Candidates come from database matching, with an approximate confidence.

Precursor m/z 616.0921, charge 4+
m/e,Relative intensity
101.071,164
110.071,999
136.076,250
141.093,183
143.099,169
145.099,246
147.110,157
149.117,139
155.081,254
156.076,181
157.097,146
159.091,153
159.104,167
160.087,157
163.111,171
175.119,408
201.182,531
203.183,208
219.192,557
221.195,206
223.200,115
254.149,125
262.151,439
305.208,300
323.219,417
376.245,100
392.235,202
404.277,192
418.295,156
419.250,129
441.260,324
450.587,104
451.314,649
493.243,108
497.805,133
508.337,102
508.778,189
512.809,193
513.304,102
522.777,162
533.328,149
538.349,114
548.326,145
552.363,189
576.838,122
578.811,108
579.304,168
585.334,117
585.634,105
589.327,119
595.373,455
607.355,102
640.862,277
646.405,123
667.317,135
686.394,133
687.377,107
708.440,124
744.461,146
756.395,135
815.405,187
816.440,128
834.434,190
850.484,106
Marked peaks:
451.314  y1 +K(+304.21)
538.349  y2 +S
595.373  y3 +G
646.405  b3 +(+304.21)-EIV
392.235  b4++ +H
512.809  b6++ +LQ
548.326  b7++ +A
576.838  b8++ +G
640.862  b9++ +Q
756.395  b11++ +C(+71.04)G
101.071  immonium Q
110.071  immonium H
Matches: {"(+304.21)-EIVHLQAGQC(+71.04)GNQIGSK(+304.21)": 0.70, "other": 0.30}

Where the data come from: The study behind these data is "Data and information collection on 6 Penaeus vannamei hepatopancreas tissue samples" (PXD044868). The biological source of the sample is Penaeus vannamei. Conditions of this sample: material: hepatopancreas; treatment: white spot syndrome virus infection; time: 12 h post infection. Digestion of the proteins employed trypsin. The mass spectrometer was Q Exactive HF.